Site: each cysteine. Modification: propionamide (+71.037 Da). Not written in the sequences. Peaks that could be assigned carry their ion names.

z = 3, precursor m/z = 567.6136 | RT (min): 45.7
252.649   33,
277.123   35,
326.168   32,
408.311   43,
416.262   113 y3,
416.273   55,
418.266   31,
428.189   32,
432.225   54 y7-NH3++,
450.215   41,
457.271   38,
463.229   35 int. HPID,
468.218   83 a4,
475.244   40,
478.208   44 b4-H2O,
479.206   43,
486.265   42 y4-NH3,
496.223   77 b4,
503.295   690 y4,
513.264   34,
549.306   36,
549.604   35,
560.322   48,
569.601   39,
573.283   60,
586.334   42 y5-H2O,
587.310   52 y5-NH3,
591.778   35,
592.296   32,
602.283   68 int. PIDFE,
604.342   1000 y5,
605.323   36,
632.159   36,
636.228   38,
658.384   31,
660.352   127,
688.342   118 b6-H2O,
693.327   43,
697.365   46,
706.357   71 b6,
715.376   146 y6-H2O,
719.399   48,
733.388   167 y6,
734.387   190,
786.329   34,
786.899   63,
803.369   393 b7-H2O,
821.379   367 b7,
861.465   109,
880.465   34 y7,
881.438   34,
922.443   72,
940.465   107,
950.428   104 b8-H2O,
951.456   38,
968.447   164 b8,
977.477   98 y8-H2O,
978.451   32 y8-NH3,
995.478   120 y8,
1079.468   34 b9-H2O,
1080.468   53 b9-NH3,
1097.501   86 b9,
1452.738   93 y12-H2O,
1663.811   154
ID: ETQHPIDFETSLQR
Confidence in the match: very strong
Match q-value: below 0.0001; From protein: PH and SEC7 domain-containing protein 3 (PSD3, Q9NYI0); Residues: 315-328; Protein's organism: Homo sapiens; Residues the ladder does not order: E1-H4, P5-I6, L12-R14

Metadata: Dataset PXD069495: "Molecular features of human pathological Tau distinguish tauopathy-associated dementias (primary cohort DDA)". The sample was taken from Homo sapiens. The digest was prepared with trypsin. MS instrument: timsTOF Pro.